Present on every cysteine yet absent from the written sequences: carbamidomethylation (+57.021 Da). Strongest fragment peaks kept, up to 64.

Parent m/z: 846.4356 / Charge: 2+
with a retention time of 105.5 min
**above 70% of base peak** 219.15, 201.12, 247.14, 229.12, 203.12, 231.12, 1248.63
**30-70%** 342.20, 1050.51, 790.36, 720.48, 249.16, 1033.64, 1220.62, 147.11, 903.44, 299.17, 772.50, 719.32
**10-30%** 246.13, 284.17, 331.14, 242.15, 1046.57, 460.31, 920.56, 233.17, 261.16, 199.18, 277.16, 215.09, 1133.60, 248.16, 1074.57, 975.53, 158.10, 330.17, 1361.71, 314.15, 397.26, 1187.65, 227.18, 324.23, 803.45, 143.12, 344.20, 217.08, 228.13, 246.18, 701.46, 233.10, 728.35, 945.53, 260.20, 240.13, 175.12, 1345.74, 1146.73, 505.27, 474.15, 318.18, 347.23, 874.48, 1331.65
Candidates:
#1 MVLQGIFLANEDDVK (prob. 0.99)
Modified residues: none
Elemental formula: C75H122N18O24S
Theoretical neutral mass: 1690.8600 Da
Explained intensity: 25%
Backbone bonds with an ion: 9 of 14
Source protein: Proline iminopeptidase (pip, D5RBI7)
Protein positions: 110-124
Species: Fusobacterium nucleatum
Order taken from the database: M1-V2, G5-I6, N10-D13
Assigned peaks:
y1: 147.11
a2: 203.12
b2: 231.12
y2: 246.18
int. LQG: 299.17
int. GIF: 318.18
b3: 344.20
int. NEDD: 474.15
y6: 719.32
y7: 790.36
y8: 903.44
y9: 1050.51
y11: 1220.62

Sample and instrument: Source organism: Fusobacterium nucleatum subsp. nucleatum ATCC 23726. Sample conditions: strain: ATCC 23726; material: cells; genome: NZ_CP028109.1. Proteolysis: trypsin. Fragmentation was carried out by HCD, with Orbitrap Fusion as the instrument.